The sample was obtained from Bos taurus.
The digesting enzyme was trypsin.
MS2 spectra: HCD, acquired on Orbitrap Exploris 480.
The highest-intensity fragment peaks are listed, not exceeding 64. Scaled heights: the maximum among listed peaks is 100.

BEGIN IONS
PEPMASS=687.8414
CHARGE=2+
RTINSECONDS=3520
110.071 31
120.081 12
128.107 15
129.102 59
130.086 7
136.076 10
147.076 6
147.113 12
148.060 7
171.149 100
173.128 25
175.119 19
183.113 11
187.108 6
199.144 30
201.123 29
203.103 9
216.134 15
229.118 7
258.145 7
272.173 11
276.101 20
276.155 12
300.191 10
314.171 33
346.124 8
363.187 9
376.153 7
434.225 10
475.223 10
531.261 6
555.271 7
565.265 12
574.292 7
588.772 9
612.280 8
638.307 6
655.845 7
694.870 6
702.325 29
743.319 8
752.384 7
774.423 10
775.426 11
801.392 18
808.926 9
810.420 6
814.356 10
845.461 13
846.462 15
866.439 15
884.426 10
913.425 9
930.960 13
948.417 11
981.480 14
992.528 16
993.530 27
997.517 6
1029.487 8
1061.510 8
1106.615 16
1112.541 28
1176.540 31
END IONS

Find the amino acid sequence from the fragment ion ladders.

Precursor at m/z 687.8414 and 2+, hence neutral mass 1373.668 Da.

y series (read from the C-terminus; start 19.018, water plus a proton):
y1 148.060: +129.042 = E
y2 276.155: +128.095 = K
y3 363.187: +87.032 = S
y4 434.225: +71.038 = A
y5 565.265: +131.040 = M
y6 702.325: +137.060 = H
y7 801.392: +99.067 = V
y9 1061.510: +260.118 = a mass that would fit L/I + M(+15.99), or P + Y
y10 1176.540: +115.030 = D
Remaining mass between the last y ion and MH+: 198.14 = a gap consistent with V + V

b series, N-terminal residue first, counted from a proton (1.007):
b2 199.144: +198.137 = a gap consistent with V + V
b3 314.171: +115.027 = D
b5 574.292: +260.121 = a mass that would fit L/I + M(+15.99), or P + Y
b7 810.420: +236.128 = a mass that would fit H + V

Sequence with mass gaps: [198.137]D[260.121]VHMASKE.

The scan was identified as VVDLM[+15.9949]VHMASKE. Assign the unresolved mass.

198.137 = VV (calculated 198.137)
260.121 = LM[+15.9949] (calculated 260.119)
Its calculated mass is 1373.668 Da, and the precursor gives 1373.668.

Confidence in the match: secure, 99%
Matched peaks: y1+ at 148.060, y2+ at 276.155, y3+ at 363.187, y4+ at 434.225, y5+ at 565.265, y6+ at 702.325, y7+ at 801.392, y9+ at 1061.510, y9++ at 531.261, y10+ at 1176.540, y10++ at 588.772, y11++ at 638.307, b2+ at 199.144, b3+ at 314.171, b5+ at 574.292, b7+ at 810.420, y2-H2O+ at 258.145, y8-CH4SO+ at 884.426, y9-CH4SO+ at 997.517, y10-CH4SO+ at 1112.541, a2+ at 171.149, p-CH4SO++ at 655.845, internal DLM[+15.9949] at 376.153, internal VDLM[+15.9949] at 475.223, imm(H) at 110.071